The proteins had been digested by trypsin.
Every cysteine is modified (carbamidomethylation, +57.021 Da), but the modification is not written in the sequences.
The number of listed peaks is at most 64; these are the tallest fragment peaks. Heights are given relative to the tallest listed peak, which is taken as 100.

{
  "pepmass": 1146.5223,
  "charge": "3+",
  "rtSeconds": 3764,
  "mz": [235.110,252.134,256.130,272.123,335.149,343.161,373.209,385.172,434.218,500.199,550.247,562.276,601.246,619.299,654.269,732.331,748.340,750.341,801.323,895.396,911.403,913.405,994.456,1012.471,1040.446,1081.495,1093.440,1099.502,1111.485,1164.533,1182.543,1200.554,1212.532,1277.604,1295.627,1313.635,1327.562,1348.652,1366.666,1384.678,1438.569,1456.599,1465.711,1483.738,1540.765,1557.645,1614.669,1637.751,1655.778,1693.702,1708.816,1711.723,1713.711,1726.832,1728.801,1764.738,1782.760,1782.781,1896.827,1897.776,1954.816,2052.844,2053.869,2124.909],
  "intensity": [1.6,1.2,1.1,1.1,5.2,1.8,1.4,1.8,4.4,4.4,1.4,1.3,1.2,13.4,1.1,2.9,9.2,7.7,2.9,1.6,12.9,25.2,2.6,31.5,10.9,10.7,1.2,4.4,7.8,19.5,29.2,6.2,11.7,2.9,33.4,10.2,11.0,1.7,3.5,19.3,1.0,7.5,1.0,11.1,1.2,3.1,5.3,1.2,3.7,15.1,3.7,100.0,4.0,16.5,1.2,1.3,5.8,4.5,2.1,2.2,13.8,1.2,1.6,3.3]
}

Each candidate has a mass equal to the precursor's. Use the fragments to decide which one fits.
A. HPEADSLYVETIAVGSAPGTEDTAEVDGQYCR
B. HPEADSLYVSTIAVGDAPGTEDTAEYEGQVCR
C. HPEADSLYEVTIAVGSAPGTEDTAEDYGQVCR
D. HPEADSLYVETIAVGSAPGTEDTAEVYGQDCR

Candidate B. Matched b and y ion counts: 4 for A, 30 for B, 6 for C and 4 for D.

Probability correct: 0.99
Peaks accounted for: 1711.723 = y15, 1295.627 = b12-H2O, 1012.471 = b9, 1182.543 = b11-H2O, 913.405 = b8, 1384.678 = b13, 1726.832 = b17, 1693.702 = y15-H2O, 1954.816 = y18, 619.299 = y5, 911.403 = y7, 1212.532 = y10, 1483.738 = b14, 1327.562 = y11, 1040.446 = y8, 1081.495 = b10-H2O, 1313.635 = b12, 748.340 = y6, 1111.485 = y9, 750.341 = b7, 1456.599 = y12, 1200.554 = b11, 1782.760 = y16, 1614.669 = y14, 335.149 = y2, 1099.502 = b10, 500.199 = int PEADS, 434.218 = y3, 1655.778 = b16, 1708.816 = b17-H2O, 1366.666 = b13-H2O, 2124.909 = y20, 1557.645 = y13, 732.331 = b7-H2O, 994.456 = b9-H2O, 1897.776 = y17, 385.172 = int PGTE, 343.161 = int AVGD, 895.396 = b8-H2O, 2053.869 = y19, 373.209 = int STIA, 1764.738 = y16-H2O, 562.276 = y4, 1540.765 = b15, 601.246 = int PGTEDT, 256.130 = int PGT, 272.123 = int VGD